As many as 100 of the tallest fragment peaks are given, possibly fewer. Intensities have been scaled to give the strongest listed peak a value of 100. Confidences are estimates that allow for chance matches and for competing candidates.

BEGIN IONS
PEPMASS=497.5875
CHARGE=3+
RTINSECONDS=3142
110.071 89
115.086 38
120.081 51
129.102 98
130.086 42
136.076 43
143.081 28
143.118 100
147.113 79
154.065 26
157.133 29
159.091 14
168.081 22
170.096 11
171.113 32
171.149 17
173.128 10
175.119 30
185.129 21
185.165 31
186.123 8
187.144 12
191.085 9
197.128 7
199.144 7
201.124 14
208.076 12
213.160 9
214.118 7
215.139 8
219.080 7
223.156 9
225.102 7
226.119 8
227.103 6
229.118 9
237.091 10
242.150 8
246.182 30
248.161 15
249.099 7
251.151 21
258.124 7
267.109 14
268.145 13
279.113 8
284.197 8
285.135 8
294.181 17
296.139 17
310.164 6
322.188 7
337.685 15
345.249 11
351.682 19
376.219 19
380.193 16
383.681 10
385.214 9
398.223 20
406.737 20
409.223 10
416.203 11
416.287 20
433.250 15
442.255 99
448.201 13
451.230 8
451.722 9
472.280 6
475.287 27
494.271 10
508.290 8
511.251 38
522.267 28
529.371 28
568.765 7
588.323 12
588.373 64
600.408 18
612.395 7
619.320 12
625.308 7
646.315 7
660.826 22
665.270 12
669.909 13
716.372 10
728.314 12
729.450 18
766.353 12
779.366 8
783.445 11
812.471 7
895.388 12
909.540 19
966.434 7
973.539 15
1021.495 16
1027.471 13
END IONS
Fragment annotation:
mz,ion
147.113,y1
294.181,y2
1021.495,y8
511.251,y8++
568.765,y9++
625.308,y10++
660.826,y11++
171.113,b2
242.150,b3
129.102,y1-H2O
130.086,y1-NH3
143.118,a2
120.081,imm F
ID: GIALDPSRQ[+0.9840]EEFK
Match confidence: 90%
Modified residues: deamidation on Q9
Formula: C65H103N17O23
Monoisotopic mass: 1489.7413 Da
Backbone bonds with an ion: 6 of 12
Neutral mass: 1489.741 Da
Order taken from the database: G1-I2, P6-E11

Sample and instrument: The digest was prepared with trypsin. Peptides were fragmented with HCD and the spectra were recorded on Orbitrap Exploris 480.